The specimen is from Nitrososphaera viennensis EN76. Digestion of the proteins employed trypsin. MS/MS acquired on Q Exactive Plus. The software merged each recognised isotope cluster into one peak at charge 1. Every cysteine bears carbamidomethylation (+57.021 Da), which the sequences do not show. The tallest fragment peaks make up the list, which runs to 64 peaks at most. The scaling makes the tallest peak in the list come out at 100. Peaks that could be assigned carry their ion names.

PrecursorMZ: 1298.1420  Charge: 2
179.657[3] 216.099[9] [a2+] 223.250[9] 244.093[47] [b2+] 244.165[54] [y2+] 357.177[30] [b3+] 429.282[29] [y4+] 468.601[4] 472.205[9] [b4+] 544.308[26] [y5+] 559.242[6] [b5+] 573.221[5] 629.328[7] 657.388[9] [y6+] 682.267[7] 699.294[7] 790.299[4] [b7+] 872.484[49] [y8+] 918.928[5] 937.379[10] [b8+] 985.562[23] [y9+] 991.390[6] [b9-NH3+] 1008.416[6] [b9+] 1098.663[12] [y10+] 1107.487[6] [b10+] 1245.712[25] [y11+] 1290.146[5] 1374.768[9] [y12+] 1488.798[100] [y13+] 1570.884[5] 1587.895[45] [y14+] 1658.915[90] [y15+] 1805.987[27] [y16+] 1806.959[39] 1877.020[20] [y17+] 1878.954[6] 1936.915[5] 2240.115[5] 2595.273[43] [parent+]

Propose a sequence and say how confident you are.
NELDSCAFAVNEFLLSQLDGKPK
Match confidence: confident, 99%
Next best: -

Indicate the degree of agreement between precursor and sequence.
The m/z calculates to 1298.1416, so the error is +0.3 ppm.

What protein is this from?
Geranylgeranyl pyrophosphate synthase (gds, A0A060HP95), residues 8 to 30.

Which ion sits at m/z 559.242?
That peak, m/z 559.242, is b5+: the first 5 residues (NELDS), charge 1+.

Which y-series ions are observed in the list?
y2, y4, y5, y6, y8, y9, y10, y11, y12, y13, y14, y15, y16 and y17.